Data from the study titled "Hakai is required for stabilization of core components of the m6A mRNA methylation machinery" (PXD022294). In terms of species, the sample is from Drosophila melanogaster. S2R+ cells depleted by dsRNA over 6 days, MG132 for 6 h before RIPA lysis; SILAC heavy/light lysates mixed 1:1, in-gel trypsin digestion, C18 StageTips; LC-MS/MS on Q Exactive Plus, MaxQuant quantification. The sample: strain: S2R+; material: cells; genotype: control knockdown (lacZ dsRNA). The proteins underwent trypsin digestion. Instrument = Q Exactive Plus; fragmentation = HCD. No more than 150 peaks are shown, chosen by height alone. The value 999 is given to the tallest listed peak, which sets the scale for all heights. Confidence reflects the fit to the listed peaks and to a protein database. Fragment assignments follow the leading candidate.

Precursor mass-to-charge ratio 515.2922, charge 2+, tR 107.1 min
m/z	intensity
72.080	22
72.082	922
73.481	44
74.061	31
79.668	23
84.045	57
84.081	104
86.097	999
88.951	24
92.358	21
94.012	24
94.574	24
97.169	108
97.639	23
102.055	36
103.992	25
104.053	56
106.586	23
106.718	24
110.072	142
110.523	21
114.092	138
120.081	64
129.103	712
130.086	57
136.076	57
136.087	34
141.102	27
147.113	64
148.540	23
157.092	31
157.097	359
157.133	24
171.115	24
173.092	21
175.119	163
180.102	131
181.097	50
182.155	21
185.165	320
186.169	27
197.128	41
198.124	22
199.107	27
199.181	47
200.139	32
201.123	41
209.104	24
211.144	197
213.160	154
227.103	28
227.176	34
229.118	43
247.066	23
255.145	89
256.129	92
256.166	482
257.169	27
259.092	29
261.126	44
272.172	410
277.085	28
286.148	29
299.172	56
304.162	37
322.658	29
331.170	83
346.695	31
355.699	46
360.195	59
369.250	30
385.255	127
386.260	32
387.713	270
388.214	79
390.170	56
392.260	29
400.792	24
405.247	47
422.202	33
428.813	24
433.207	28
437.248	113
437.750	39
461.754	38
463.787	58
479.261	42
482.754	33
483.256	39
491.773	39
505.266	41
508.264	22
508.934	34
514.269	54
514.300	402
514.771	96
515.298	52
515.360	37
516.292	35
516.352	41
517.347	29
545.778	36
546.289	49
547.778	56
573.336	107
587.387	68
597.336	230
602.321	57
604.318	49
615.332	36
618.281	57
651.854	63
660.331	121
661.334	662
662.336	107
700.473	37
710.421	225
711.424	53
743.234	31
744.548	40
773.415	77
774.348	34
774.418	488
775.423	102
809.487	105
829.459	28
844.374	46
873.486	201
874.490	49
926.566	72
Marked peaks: y1 +R at 175.119; y2 +P at 272.172; y3 +L at 385.255; y5 +M[Oxidation]E at 661.334; y5++ at 331.170; y6 +I at 774.418; y6++ at 387.713; y7 +V at 873.486; y7++ at 437.248; b2 +GV at 157.097; b3 +V at 256.166; b4 +I at 369.250; y2-NH3 at 255.145; y5-CH4SO at 597.336; y5-CH4SO++ at 299.172; y5-NH3++ at 322.658; y6-CH4SO at 710.421; y7-CH4SO at 809.487; y7-CH4SO++ at 405.247; a2 at 129.103; int. VI-CO at 185.165; int. LP at 211.144; int. VI at 213.160; int. IM[Oxidation] at 261.126; int. M[Oxidation]E at 277.085; int. VIM[Oxidation] at 360.195; int. IM[Oxidation]E at 390.170; imm. V at 72.082; imm. E-H2O at 84.045; imm. L/I at 86.097; imm. E at 102.055; imm. M at 104.053; int. VI-CO 13C at 186.169; b3 13C at 257.169; y3 13C at 386.260; y6++ 13C at 388.214; y7++ 13C at 437.750; y5 13C at 662.336; y6-CH4SO 13C at 711.424; y6 13C at 775.423; y7 13C at 874.490
Putative IDs: {"GVVIM[Oxidation]ELPR": "99%"}
Modifications: oxidation on M5
Chemical formula: C45H80N12O13S
Backbone bonds with an ion: 6 of 8
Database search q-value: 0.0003
Order not fixed by the main ion series: G1-V2, M5-E6